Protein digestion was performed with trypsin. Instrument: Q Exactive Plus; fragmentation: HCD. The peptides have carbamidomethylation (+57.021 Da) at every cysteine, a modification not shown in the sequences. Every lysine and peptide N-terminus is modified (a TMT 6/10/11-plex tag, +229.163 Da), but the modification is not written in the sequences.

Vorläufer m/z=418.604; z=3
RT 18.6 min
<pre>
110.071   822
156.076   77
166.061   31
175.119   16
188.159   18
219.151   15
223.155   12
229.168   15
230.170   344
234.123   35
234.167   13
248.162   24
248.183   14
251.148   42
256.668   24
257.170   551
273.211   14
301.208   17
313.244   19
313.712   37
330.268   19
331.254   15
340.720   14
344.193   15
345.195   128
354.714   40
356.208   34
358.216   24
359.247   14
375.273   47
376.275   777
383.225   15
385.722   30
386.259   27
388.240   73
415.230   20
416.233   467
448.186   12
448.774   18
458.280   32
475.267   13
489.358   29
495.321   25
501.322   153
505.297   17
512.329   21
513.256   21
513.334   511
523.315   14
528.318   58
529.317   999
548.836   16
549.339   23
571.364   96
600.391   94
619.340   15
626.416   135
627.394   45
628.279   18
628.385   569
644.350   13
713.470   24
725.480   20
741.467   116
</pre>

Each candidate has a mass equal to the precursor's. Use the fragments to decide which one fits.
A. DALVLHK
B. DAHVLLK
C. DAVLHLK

Answer: A
Per candidate, the matched b and y ions number 11 for A, 5 for B and 8 for C.

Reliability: high, 98%
Labelled peaks: H immonium = 110.071; internal-LH-CO = 223.155; whole tag = 230.170; internal-LH = 251.148; y2++ = 257.170; y3++ = 313.712; b1 = 345.195; y1-NH3 = 359.247; y1 = 376.275; a2 = 388.240; b2 = 416.233; y2-H2O = 495.321; a3 = 501.322; y2 = 513.334; b3 = 529.317; a4 = 600.391; y3 = 626.416; b4 = 628.385; a5 = 713.470; y4 = 725.480; b5 = 741.467